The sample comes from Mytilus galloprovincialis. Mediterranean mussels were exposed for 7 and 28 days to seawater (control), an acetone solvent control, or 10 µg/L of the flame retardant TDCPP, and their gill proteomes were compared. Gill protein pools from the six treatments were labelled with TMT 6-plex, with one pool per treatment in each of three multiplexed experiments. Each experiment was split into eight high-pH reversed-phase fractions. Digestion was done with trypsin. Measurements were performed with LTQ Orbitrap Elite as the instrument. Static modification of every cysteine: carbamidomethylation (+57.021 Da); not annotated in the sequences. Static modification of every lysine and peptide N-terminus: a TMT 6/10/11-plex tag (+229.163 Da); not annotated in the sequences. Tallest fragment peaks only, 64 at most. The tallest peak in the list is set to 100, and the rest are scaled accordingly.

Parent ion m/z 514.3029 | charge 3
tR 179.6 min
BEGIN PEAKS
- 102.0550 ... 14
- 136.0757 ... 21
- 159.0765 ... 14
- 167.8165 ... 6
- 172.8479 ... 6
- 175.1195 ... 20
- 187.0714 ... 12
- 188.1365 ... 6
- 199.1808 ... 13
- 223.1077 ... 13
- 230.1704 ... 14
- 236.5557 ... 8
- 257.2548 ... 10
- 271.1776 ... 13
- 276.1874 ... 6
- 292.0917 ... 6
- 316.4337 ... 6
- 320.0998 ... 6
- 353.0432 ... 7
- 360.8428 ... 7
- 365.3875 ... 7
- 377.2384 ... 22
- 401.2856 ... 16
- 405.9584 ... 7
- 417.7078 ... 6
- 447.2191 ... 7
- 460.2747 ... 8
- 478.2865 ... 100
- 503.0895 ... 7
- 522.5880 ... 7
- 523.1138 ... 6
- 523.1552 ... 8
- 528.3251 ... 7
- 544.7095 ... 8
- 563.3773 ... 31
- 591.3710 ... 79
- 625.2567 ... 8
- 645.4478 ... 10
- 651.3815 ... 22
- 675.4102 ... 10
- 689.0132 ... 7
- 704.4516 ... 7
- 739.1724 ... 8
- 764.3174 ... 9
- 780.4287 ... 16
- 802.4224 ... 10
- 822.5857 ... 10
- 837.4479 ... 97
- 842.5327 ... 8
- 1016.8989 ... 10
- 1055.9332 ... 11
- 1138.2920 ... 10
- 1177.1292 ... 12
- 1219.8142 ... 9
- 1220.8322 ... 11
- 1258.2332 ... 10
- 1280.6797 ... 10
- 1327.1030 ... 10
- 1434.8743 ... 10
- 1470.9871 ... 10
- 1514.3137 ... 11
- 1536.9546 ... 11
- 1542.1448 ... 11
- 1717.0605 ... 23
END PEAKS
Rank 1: FTLIGESYLIR
Match confidence: near certain, 99%
Molecular formula: C70[13C]4H118N15[15N]O19
Theoretical neutral mass: 1539.8864 Da
Precursor error: +0.3 ppm
Bonds covered: 8 of 10
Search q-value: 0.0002
Neutral mass: 1539.887 Da
Ions assigned:
y1 +R 175.1195
y3 +LI 401.2856
y5 +SY 651.3815
y6 +E 780.4287
y7 +G 837.4479
b1 +F 377.2384
b2 +T 478.2865
b3 +L 591.3710
b4 +I 704.4516
y2-NH3 271.1776
b2-H2O 460.2747
a3 563.3773
GE-CO internal 159.0765
GE internal 187.0714
imm(E) 102.0550
imm(Y) 136.0757
intact tag 230.1704